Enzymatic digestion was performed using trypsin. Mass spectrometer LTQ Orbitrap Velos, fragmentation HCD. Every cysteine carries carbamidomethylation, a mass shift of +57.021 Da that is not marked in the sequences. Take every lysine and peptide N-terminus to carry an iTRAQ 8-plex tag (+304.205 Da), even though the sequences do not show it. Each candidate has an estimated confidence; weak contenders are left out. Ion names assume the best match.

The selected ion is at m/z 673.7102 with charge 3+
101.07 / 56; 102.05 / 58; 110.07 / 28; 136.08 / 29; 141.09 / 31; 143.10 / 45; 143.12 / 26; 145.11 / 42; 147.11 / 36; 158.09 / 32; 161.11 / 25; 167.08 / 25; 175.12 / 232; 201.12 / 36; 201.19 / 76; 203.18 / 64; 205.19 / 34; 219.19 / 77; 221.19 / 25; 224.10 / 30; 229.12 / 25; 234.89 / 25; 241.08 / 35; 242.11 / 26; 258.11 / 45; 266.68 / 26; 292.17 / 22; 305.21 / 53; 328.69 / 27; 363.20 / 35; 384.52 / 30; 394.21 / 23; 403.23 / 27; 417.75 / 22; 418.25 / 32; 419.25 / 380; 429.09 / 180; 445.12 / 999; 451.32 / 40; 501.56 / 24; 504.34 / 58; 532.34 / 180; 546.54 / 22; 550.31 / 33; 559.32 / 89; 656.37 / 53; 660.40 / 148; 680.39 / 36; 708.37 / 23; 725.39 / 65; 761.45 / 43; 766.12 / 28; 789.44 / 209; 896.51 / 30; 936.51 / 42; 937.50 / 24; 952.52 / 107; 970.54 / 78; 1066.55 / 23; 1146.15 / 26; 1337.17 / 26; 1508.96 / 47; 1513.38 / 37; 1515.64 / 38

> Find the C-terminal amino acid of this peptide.
R = arginine.

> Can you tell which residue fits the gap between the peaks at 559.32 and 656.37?
Between the peaks lies a gap of 97.05, matching proline (P), for which the residue mass is 97.05.

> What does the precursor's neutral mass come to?
Evaluating 3 × (m/z − 1.00728) gives 2018.109 Da.

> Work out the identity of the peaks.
{"175.12": "y1", "403.23": "y3", "559.32": "y5", "656.37": "y6", "328.69": "y6²⁺", "970.54": "y10", "419.25": "b1", "532.34": "b2", "660.40": "b3", "789.44": "b4", "936.51": "b5", "158.09": "y1-NH3", "725.39": "y7-H2O", "363.20": "y7-H2O²⁺", "952.52": "y10-H2O", "504.34": "a2", "761.45": "a4", "201.12": "internal LS", "224.10": "internal SPG-H2O", "229.12": "internal LD", "242.11": "internal SPG", "258.11": "internal QE", "101.07": "imm. Q", "102.05": "imm. E", "305.21": "whole tag", "937.50": "b5 13C"}

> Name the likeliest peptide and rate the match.
1) NLQEFLGGLSPGVLDR, probability 99%